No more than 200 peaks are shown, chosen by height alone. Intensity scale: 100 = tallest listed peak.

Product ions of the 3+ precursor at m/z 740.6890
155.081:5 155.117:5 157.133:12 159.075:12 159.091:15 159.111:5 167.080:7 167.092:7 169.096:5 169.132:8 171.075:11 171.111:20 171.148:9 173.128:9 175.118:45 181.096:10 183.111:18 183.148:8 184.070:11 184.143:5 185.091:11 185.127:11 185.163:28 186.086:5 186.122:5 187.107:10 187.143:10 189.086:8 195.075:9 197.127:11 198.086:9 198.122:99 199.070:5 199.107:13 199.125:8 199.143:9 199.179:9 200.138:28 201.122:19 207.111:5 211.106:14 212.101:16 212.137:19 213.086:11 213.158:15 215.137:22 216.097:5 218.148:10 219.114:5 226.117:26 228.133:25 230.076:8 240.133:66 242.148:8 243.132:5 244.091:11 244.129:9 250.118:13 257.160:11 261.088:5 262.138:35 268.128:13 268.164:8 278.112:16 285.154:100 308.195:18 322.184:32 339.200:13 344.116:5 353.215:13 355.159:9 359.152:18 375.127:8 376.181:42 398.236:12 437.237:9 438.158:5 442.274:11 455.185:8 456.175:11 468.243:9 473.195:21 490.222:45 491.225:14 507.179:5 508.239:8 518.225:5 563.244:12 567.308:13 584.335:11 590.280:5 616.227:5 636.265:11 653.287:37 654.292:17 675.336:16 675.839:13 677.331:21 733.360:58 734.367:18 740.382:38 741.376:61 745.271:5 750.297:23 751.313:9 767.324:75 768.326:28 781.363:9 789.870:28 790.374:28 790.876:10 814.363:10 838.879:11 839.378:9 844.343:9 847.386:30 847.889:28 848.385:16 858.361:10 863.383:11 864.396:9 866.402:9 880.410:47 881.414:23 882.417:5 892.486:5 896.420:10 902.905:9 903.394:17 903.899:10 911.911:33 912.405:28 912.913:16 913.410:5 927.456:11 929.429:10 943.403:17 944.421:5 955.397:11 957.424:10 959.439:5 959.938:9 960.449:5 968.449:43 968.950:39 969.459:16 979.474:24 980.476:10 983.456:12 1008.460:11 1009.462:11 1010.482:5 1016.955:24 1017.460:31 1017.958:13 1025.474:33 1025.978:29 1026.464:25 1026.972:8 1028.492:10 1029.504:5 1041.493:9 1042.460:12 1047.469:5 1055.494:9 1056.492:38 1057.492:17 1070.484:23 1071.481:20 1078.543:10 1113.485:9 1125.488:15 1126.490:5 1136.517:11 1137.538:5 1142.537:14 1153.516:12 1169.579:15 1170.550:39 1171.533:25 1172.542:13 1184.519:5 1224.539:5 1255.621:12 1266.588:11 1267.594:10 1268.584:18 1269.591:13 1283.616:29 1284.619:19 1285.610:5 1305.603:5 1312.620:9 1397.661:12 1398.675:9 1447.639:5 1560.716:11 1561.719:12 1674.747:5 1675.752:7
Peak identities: 262.138 = y2 +DK, 376.181 = y3 +N, 490.222 = y4 +N, 653.287 = y5 +Y, 767.324 = y6 +N, 880.410 = y7 +I, 979.474 = y8 +V, 1078.543 = y9 +V, 675.336 = y11++ +RD, 789.870 = y13++ +ND, 847.386 = y14++ +D, 911.911 = y15++ +E, 968.449 = y16++ +L, 1025.474 = y17++ +N, 171.111 = b1 +(+57.02)-L, 285.154 = b2 +N, 398.236 = b3 +L, 244.129 = y2-H2O, 359.152 = y3-NH3, 473.195 = y4-NH3, 636.265 = y5-NH3, 750.297 = y6-NH3, 863.383 = y7-NH3, 1560.716 = y13-H2O, 1561.719 = y13-NH3, 781.363 = y13-NH3++, 1675.752 = y14-H2O, 838.879 = y14-NH3++, 902.905 = y15-H2O++, 903.394 = y15-NH3++, 959.439 = y16-H2O++, 959.938 = y16-NH3++, 1016.955 = y17-NH3++, 268.128 = b2-NH3, 1009.462 = b8-H2O, 563.244 = b9-NH3++, 1224.539 = b10-NH3, 257.160 = a2, 171.148 = int(VV-CO), 185.163 = int(VI-CO), 199.143 = int(VV), 200.138 = int(NL-CO), 213.158 = int(VI), 215.137 = int(LE-CO), 228.133 = int(NL), 230.076 = int(DN), 243.132 = int(LE), 250.118 = int(NY-CO), 278.112 = int(NY), 344.116 = int(NND), 507.179 = int(YNND), 491.225 = y4 13C, 654.292 = y5 13C, 675.839 = y11++ 13C, 768.326 = y6 13C, 790.374 = y13++ 13C, 790.876 = y13++ 13C2, 839.378 = y14-NH3++ 13C, 847.889 = y14++ 13C, 848.385 = y14++ 13C2, 881.414 = y7 13C, 882.417 = y7 13C2, 903.899 = y15-NH3++ 13C, 912.405 = y15++ 13C, 912.913 = y15++ 13C2, 913.410 = y15++ 13C3, 968.950 = y16++ 13C, 969.459 = y16++ 13C2, 980.476 = y8 13C, 1017.460 = y17-NH3++ 13C, 1017.958 = y17-NH3++ 13C2, 1025.978 = y17++ 13C
ID: (+57.02)-LNLEDNDRDVVINYNNDK, medium

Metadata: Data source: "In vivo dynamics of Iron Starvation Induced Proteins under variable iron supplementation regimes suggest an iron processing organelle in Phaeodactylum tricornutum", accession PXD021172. The sample originates from Phaeodactylum tricornutum. Sample conditions: material: cells. Protease: trypsin. Instrument used: Q Exactive Plus.